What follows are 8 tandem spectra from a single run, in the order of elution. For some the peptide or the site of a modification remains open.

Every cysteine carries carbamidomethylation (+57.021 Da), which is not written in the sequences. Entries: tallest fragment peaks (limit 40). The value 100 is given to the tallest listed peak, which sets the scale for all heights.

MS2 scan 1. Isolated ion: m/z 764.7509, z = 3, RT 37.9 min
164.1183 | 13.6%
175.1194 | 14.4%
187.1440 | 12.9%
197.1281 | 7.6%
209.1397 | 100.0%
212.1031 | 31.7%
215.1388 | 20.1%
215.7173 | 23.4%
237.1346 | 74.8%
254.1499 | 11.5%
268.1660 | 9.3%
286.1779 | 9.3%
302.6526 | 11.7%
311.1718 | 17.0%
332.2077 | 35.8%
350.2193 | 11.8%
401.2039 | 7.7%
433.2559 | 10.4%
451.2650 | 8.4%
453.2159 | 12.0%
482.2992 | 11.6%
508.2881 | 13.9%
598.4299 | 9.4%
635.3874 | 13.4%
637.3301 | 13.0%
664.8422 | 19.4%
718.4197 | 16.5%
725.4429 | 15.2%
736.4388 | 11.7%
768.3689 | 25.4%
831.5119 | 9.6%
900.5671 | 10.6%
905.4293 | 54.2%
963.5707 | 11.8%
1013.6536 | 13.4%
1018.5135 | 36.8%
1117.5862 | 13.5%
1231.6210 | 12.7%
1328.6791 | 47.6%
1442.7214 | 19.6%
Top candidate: HVLTLATINPNVIHMEYAVR picked at isotope +1
Certainty: 0.99
Molecular formula: C103H167N29O28S; Protein: alanine transaminase (EmuJ_000317500, A0A068XV98); Measured neutral mass: 2291.231 Da (M+1 peak)
Fragment annotation:
164.1183 | 13.6% unassigned
175.1194 | 14.4% y1
187.1440 | 12.9% int LT-CO
197.1281 | 7.6% int LT-H2O
209.1397 | 100.0% a2
212.1031 | 31.7% int NP
215.1388 | 20.1% int LT
215.7173 | 23.4% unassigned
237.1346 | 74.8% b2
254.1499 | 11.5% unassigned
268.1660 | 9.3% int TLA-H2O
286.1779 | 9.3% int TLA
302.6526 | 11.7% unassigned
311.1718 | 17.0% int PNV
332.2077 | 35.8% b3-H2O
350.2193 | 11.8% b3
401.2039 | 7.7% unassigned
433.2559 | 10.4% b4-H2O
451.2650 | 8.4% b4
453.2159 | 12.0% y7^2
482.2992 | 11.6% unassigned
508.2881 | 13.9% y4
598.4299 | 9.4% unassigned
635.3874 | 13.4% b6
637.3301 | 13.0% y5
664.8422 | 19.4% y11^2
718.4197 | 16.5% b7-H2O
725.4429 | 15.2% unassigned
736.4388 | 11.7% b7
768.3689 | 25.4% y6
831.5119 | 9.6% b8-H2O
900.5671 | 10.6% unassigned
905.4293 | 54.2% y7
963.5707 | 11.8% b9
1013.6536 | 13.4% unassigned
1018.5135 | 36.8% y8
1117.5862 | 13.5% y9
1231.6210 | 12.7% y10
1328.6791 | 47.6% y11
1442.7214 | 19.6% y12

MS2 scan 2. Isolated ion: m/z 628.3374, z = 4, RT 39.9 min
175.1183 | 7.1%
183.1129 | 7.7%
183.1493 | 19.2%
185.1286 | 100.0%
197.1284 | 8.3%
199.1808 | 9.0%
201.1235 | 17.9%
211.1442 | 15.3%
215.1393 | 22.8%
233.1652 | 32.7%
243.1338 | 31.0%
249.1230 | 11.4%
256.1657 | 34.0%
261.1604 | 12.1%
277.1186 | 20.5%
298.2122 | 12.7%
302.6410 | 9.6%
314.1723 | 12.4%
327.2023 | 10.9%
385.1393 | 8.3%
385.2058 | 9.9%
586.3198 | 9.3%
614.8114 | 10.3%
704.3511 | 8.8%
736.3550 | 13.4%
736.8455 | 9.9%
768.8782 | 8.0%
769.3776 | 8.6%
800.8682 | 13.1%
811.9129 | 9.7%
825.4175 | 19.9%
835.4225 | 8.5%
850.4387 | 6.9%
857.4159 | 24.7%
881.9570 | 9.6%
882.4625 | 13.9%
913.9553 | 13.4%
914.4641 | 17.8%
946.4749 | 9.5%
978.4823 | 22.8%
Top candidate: IALAALEILENEHLAERAEAM(+15.99)GK picked at isotope +2
Certainty: 0.90
Molecular formula: C108H182N30O36S; Protein: Ornithine aminotransferase (EmuJ_001032200, U6I0U1); Measured neutral mass: 2509.320 Da (M+2 peak)
Fragment annotation:
175.1183 | 7.1% unassigned
183.1129 | 7.7% unassigned
183.1493 | 19.2% unassigned
185.1286 | 100.0% b2
197.1284 | 8.3% unassigned
199.1808 | 9.0% unassigned
201.1235 | 17.9% unassigned
211.1442 | 15.3% unassigned
215.1393 | 22.8% unassigned
233.1652 | 32.7% unassigned
243.1338 | 31.0% unassigned
249.1230 | 11.4% unassigned
256.1657 | 34.0% int ALA
261.1604 | 12.1% unassigned
277.1186 | 20.5% unassigned
298.2122 | 12.7% b3
302.6410 | 9.6% y6-H2O^2
314.1723 | 12.4% int ALE
327.2023 | 10.9% int ALAA
385.1393 | 8.3% unassigned
385.2058 | 9.9% int AALE
586.3198 | 9.3% unassigned
614.8114 | 10.3% y11^2
704.3511 | 8.8% y13-CH4SO^2
736.3550 | 13.4% y13^2
736.8455 | 9.9% unassigned
768.8782 | 8.0% y14-CH4SO^2
769.3776 | 8.6% y14-CH4SO^2+i
800.8682 | 13.1% y14^2
811.9129 | 9.7% unassigned
825.4175 | 19.9% y15-CH4SO^2
835.4225 | 8.5% unassigned
850.4387 | 6.9% unassigned
857.4159 | 24.7% y15^2
881.9570 | 9.6% y16-CH4SO^2
882.4625 | 13.9% y16-CH4SO^2+i
913.9553 | 13.4% y16^2
914.4641 | 17.8% y9-CH4SO
946.4749 | 9.5% unassigned
978.4823 | 22.8% y9

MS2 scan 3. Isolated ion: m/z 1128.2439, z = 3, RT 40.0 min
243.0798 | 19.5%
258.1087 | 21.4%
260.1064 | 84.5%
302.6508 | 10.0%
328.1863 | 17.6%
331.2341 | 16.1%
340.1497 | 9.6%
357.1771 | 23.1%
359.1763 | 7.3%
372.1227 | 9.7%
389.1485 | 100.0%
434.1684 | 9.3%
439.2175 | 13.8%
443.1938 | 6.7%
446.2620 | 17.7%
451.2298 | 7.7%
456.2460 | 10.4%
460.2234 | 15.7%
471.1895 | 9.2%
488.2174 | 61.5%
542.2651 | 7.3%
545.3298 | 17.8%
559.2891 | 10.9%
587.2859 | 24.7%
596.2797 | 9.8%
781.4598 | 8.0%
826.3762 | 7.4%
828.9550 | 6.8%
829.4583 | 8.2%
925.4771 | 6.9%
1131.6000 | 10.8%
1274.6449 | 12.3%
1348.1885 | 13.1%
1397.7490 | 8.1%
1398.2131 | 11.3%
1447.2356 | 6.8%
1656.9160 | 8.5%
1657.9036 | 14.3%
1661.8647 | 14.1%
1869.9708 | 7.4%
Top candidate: MQEVVVFGN(+0.98)DYKTPDGTGIRDYIHVVDLAK picked at isotope +2
Certainty: 0.85
Molecular formula: C151H234N38O48S; Protein: UDP-glucose 4-epimerase (EmuJ_000984800, A0A068YIL7); Measured neutral mass: 3381.710 Da (M+2 peak)
Fragment annotation:
243.0798 | 19.5% b2-NH3
258.1087 | 21.4% int QE
260.1064 | 84.5% b2
302.6508 | 10.0% unassigned
328.1863 | 17.6% int EVV
331.2341 | 16.1% y3
340.1497 | 9.6% unassigned
357.1771 | 23.1% int QEV
359.1763 | 7.3% unassigned
372.1227 | 9.7% b3-NH3
389.1485 | 100.0% b3
434.1684 | 9.3% unassigned
439.2175 | 13.8% unassigned
443.1938 | 6.7% unassigned
446.2620 | 17.7% y4
451.2298 | 7.7% int HVVD
456.2460 | 10.4% int QEVV
460.2234 | 15.7% a4
471.1895 | 9.2% b4-NH3
488.2174 | 61.5% b4
542.2651 | 7.3% unassigned
545.3298 | 17.8% y5
559.2891 | 10.9% a5
587.2859 | 24.7% b5
596.2797 | 9.8% unassigned
781.4598 | 8.0% y7
826.3762 | 7.4% unassigned
828.9550 | 6.8% y15^2
829.4583 | 8.2% y15^2+i
925.4771 | 6.9% unassigned
1131.6000 | 10.8% unassigned
1274.6449 | 12.3% y23^2
1348.1885 | 13.1% y24^2
1397.7490 | 8.1% unassigned
1398.2131 | 11.3% unassigned
1447.2356 | 6.8% y26^2
1656.9160 | 8.5% y15
1657.9036 | 14.3% unassigned
1661.8647 | 14.1% unassigned
1869.9708 | 7.4% unassigned

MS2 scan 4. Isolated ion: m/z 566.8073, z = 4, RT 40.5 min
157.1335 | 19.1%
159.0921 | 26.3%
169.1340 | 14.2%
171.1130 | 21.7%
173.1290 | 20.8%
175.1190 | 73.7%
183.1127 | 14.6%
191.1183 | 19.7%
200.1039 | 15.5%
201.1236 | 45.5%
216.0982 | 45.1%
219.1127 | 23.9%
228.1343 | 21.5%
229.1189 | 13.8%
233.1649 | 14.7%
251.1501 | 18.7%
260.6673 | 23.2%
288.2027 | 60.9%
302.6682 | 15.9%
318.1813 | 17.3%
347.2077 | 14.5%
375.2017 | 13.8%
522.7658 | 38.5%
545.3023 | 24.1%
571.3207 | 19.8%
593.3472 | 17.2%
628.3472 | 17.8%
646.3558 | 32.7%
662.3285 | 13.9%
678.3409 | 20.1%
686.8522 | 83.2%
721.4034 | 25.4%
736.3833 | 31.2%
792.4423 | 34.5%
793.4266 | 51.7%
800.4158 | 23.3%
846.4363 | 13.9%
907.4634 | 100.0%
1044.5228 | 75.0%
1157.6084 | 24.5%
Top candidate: FKAFVAGAVSQLHNFTQELR picked at isotope +1
Certainty: 0.99
Molecular formula: C104H159N29O28; Protein: Sj ts4 protein (EmuJ_000393000, A0A068XWY5); Measured neutral mass: 2263.200 Da (M+1 peak)
Fragment annotation:
157.1335 | 19.1% unassigned
159.0921 | 26.3% unassigned
169.1340 | 14.2% unassigned
171.1130 | 21.7% int VA
173.1290 | 20.8% unassigned
175.1190 | 73.7% y1
183.1127 | 14.6% unassigned
191.1183 | 19.7% int AF-CO
200.1039 | 15.5% int AGA
201.1236 | 45.5% unassigned
216.0982 | 45.1% int SQ
219.1127 | 23.9% int AF
228.1343 | 21.5% int VAG
229.1189 | 13.8% unassigned
233.1649 | 14.7% unassigned
251.1501 | 18.7% int LH
260.6673 | 23.2% unassigned
288.2027 | 60.9% y2
302.6682 | 15.9% unassigned
318.1813 | 17.3% int AFV
347.2077 | 14.5% b3
375.2017 | 13.8% int FVAG
522.7658 | 38.5% y8^2
545.3023 | 24.1% y4
571.3207 | 19.8% unassigned
593.3472 | 17.2% b5
628.3472 | 17.8% y5-H2O
646.3558 | 32.7% y5
662.3285 | 13.9% unassigned
678.3409 | 20.1% y11-NH3^2
686.8522 | 83.2% y11^2
721.4034 | 25.4% b7
736.3833 | 31.2% y12^2
792.4423 | 34.5% b8
793.4266 | 51.7% y6
800.4158 | 23.3% y14^2
846.4363 | 13.9% unassigned
907.4634 | 100.0% y7
1044.5228 | 75.0% y8
1157.6084 | 24.5% y9

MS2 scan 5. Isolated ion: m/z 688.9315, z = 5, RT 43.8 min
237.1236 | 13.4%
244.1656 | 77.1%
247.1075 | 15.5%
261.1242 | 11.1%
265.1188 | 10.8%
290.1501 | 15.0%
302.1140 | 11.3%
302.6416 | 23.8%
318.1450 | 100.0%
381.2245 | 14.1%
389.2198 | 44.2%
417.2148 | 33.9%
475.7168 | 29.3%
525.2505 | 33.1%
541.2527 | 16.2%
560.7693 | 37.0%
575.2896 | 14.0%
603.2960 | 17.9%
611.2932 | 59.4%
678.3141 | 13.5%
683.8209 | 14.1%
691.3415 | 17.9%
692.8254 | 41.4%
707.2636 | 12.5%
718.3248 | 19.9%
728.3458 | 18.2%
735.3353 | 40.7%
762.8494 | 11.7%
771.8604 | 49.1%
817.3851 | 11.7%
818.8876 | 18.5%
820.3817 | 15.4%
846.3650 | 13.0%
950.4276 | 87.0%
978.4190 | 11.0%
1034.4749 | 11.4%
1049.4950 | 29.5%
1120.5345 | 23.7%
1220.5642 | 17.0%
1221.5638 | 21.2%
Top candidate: GPYVWDVEGNKYLDFLSAYTAVSQGHCHPK picked at isotope +2
Certainty: 0.98
Molecular formula: C157H224N40O46S; Protein: Ornithine aminotransferase (EmuJ_001032200, U6I0U1); Measured neutral mass: 3439.621 Da (M+2 peak)
Fragment annotation:
237.1236 | 13.4% int YT-CO
244.1656 | 77.1% y2
247.1075 | 15.5% int YT-H2O
261.1242 | 11.1% int PY
265.1188 | 10.8% int YT
290.1501 | 15.0% a3
302.1140 | 11.3% int WD
302.6416 | 23.8% unassigned
318.1450 | 100.0% b3
381.2245 | 14.1% y3
389.2198 | 44.2% a4
417.2148 | 33.9% b4
475.7168 | 29.3% y8^2
525.2505 | 33.1% y9^2
541.2527 | 16.2% y4
560.7693 | 37.0% y10^2
575.2896 | 14.0% unassigned
603.2960 | 17.9% b5
611.2932 | 59.4% y11^2
678.3141 | 13.5% y5
683.8209 | 14.1% y12-H2O^2
691.3415 | 17.9% unassigned
692.8254 | 41.4% y12^2
707.2636 | 12.5% unassigned
718.3248 | 19.9% b6
728.3458 | 18.2% y13^2
735.3353 | 40.7% y6
762.8494 | 11.7% y14-H2O^2
771.8604 | 49.1% y14^2
817.3851 | 11.7% b7
818.8876 | 18.5% b14^2
820.3817 | 15.4% unassigned
846.3650 | 13.0% y7-NH3
950.4276 | 87.0% y8
978.4190 | 11.0% unassigned
1034.4749 | 11.4% unassigned
1049.4950 | 29.5% y9
1120.5345 | 23.7% y10
1220.5642 | 17.0% unassigned
1221.5638 | 21.2% unassigned

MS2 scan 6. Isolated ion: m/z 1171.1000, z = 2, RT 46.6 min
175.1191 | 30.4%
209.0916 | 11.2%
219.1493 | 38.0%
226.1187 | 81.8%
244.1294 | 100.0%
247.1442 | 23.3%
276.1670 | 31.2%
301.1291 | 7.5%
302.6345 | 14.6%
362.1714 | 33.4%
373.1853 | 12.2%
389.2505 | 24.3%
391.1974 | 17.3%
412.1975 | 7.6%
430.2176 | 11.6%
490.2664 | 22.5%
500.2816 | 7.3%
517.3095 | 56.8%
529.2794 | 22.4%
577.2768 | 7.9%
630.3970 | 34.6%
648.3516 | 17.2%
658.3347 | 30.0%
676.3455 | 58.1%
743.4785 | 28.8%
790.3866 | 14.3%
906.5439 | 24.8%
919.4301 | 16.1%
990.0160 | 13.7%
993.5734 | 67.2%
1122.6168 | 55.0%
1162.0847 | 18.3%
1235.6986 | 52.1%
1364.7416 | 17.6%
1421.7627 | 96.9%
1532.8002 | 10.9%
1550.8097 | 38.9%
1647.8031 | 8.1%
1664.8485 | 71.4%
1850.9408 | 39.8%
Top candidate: VFDKWNEGELESYLIQITR picked at isotope +1
Certainty: 0.99
Molecular formula: C107H162N26O33; Protein: 6-phosphogluconate dehydrogenase, decarboxylating (EmuJ_000846400, A0A068Y8L0); Measured neutral mass: 2340.185 Da (M+1 peak)
Fragment annotation:
175.1191 | 30.4% y1
209.0916 | 11.2% unassigned
219.1493 | 38.0% a2
226.1187 | 81.8% unassigned
244.1294 | 100.0% int DK
247.1442 | 23.3% b2
276.1670 | 31.2% y2
301.1291 | 7.5% int WN
302.6345 | 14.6% unassigned
362.1714 | 33.4% b3
373.1853 | 12.2% unassigned
389.2505 | 24.3% y3
391.1974 | 17.3% int FDK
412.1975 | 7.6% unassigned
430.2176 | 11.6% unassigned
490.2664 | 22.5% b4
500.2816 | 7.3% y4-NH3
517.3095 | 56.8% y4
529.2794 | 22.4% unassigned
577.2768 | 7.9% int FDKW
630.3970 | 34.6% y5
648.3516 | 17.2% a5
658.3347 | 30.0% b5-H2O
676.3455 | 58.1% b5
743.4785 | 28.8% y6
790.3866 | 14.3% b6
906.5439 | 24.8% y7
919.4301 | 16.1% b7
990.0160 | 13.7% y16^2
993.5734 | 67.2% y8
1122.6168 | 55.0% y9
1162.0847 | 18.3% prec-NH3^2
1235.6986 | 52.1% y10
1364.7416 | 17.6% y11
1421.7627 | 96.9% y12
1532.8002 | 10.9% y13-H2O
1550.8097 | 38.9% y13
1647.8031 | 8.1% unassigned
1664.8485 | 71.4% y14
1850.9408 | 39.8% y15

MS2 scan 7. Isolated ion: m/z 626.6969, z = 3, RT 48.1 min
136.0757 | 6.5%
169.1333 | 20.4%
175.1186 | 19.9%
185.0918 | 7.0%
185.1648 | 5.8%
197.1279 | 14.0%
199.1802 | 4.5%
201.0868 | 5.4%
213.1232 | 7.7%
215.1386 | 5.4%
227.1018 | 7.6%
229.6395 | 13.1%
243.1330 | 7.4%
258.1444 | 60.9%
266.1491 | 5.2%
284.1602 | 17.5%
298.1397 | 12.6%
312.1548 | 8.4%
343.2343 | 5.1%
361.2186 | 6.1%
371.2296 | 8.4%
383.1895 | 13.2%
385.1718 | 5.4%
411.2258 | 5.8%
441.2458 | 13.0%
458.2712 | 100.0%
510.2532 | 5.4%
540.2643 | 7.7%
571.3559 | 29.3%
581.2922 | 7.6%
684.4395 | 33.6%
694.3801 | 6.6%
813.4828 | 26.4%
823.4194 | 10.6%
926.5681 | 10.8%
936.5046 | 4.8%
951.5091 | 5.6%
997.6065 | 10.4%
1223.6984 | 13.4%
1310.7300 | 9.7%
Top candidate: SGLLPVSPEALELLPSVR picked at isotope +1
Certainty: 0.99
Molecular formula: C85H145N21O26; Protein: Alpha adducin (EmuJ_000104300, A0A087VY88); Measured neutral mass: 1877.069 Da (M+1 peak)
Fragment annotation:
136.0757 | 6.5% unassigned
169.1333 | 20.4% int PV-CO
175.1186 | 19.9% y1
185.0918 | 7.0% int SP
185.1648 | 5.8% unassigned
197.1279 | 14.0% int PV
199.1802 | 4.5% unassigned
201.0868 | 5.4% int EA
213.1232 | 7.7% unassigned
215.1386 | 5.4% int LE-CO
227.1018 | 7.6% int PE
229.6395 | 13.1% y4^2
243.1330 | 7.4% int LE
258.1444 | 60.9% b3
266.1491 | 5.2% int PVS-H2O
284.1602 | 17.5% int PVS
298.1397 | 12.6% int PEA
312.1548 | 8.4% unassigned
343.2343 | 5.1% a4
361.2186 | 6.1% y3
371.2296 | 8.4% b4
383.1895 | 13.2% unassigned
385.1718 | 5.4% int SPEA
411.2258 | 5.8% int PEAL
441.2458 | 13.0% y4-NH3
458.2712 | 100.0% y4
510.2532 | 5.4% int PVSPE
540.2643 | 7.7% int PEALE
571.3559 | 29.3% y5
581.2922 | 7.6% int PVSPEA
684.4395 | 33.6% y6
694.3801 | 6.6% unassigned
813.4828 | 26.4% y7
823.4194 | 10.6% unassigned
926.5681 | 10.8% y8
936.5046 | 4.8% unassigned
951.5091 | 5.6% b10
997.6065 | 10.4% y9
1223.6984 | 13.4% y11
1310.7300 | 9.7% y12

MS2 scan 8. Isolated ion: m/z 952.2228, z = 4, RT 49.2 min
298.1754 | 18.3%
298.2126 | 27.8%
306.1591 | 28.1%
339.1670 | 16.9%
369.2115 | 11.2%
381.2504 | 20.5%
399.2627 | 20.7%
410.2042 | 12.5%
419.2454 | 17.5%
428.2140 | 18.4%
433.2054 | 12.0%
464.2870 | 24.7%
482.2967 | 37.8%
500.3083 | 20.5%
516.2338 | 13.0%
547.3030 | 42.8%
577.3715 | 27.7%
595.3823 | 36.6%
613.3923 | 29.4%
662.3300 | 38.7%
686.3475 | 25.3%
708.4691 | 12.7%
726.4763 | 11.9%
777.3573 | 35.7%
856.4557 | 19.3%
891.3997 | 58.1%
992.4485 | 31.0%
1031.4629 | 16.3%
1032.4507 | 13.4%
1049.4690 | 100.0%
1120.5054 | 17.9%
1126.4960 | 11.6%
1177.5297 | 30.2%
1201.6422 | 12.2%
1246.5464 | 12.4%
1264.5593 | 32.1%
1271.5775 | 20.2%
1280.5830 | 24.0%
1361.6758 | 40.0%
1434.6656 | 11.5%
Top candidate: ALLTTLLANTNTPM(+15.99)AFAEHLNDGLSGAGTNDDQLMR picked at isotope +3
Certainty: 0.80
Measured neutral mass: 3804.862 Da (M+3 peak)
Fragment annotation:
298.1754 | 18.3% unassigned
298.2126 | 27.8% b3
306.1591 | 28.1% y2
339.1670 | 16.9% unassigned
369.2115 | 11.2% unassigned
381.2504 | 20.5% b4-H2O
399.2627 | 20.7% b4
410.2042 | 12.5% unassigned
419.2454 | 17.5% y3
428.2140 | 18.4% unassigned
433.2054 | 12.0% unassigned
464.2870 | 24.7% unassigned
482.2967 | 37.8% b5-H2O
500.3083 | 20.5% b5
516.2338 | 13.0% y9-H2O^2
547.3030 | 42.8% y4
577.3715 | 27.7% unassigned
595.3823 | 36.6% b6-H2O
613.3923 | 29.4% b6
662.3300 | 38.7% y5
686.3475 | 25.3% unassigned
708.4691 | 12.7% b7-H2O
726.4763 | 11.9% b7
777.3573 | 35.7% y6
856.4557 | 19.3% unassigned
891.3997 | 58.1% y7
992.4485 | 31.0% y8
1031.4629 | 16.3% y9-H2O
1032.4507 | 13.4% y9-NH3
1049.4690 | 100.0% y9
1120.5054 | 17.9% y10
1126.4960 | 11.6% unassigned
1177.5297 | 30.2% y11
1201.6422 | 12.2% unassigned
1246.5464 | 12.4% y12-H2O
1264.5593 | 32.1% y12
1271.5775 | 20.2% unassigned
1280.5830 | 24.0% unassigned
1361.6758 | 40.0% unassigned
1434.6656 | 11.5% y14

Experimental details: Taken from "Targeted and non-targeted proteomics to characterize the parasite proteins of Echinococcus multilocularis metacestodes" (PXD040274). The sample was sourced from Echinococcus multilocularis. Experimental condition: material: metacestode vesicle tissue; method: nanoLC C18, Q Exactive, data-dependent label-free. The digest was prepared with trypsin. Peptides were fragmented with HCD.